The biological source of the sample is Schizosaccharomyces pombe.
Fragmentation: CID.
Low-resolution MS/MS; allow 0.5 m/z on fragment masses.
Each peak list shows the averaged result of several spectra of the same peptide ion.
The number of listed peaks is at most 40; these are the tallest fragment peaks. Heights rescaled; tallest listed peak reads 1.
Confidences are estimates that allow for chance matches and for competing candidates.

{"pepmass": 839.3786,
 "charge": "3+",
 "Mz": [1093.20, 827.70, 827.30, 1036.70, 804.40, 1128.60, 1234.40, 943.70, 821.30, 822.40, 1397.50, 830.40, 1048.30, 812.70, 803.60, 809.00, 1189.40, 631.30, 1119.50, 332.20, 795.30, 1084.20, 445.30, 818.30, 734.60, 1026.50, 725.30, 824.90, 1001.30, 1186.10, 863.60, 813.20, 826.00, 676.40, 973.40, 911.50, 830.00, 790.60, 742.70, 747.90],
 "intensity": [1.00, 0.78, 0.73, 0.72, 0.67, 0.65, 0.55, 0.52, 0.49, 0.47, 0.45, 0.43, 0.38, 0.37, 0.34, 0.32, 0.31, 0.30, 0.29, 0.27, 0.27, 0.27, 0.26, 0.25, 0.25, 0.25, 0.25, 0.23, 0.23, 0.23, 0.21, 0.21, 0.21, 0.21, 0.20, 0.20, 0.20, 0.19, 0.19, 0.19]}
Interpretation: AALGAYEDAGEWYSSDQADALANK
Confidence in the match: probable, 90%
Competing matches: none close
PTMs: none; Chemical formula: C109H158N28O41; Calculated mass: 2515.1139 Da; From protein: Probable vesicular-fusion protein sec17 homolog (sec17, Q9P4X4); Residues: 133-156; Species: Schizosaccharomyces pombe; Order not shown by the fragments: A1-E7, G10-E11, S15-D16, Q17-A18, N23-K24
Explained peaks:
332.20	y3
445.30	y4
631.30	y6
676.40	b7
742.70	b14^2
827.70	y15^2
830.40	y8
863.60	y16^2
943.70	b18^2
1001.30	b19^2
1036.70	b20^2
1048.30	b11
1084.20	b21-18^2
1093.20	b21^2
1119.50	y11
1128.60	b22^2
1234.40	b12
1397.50	b13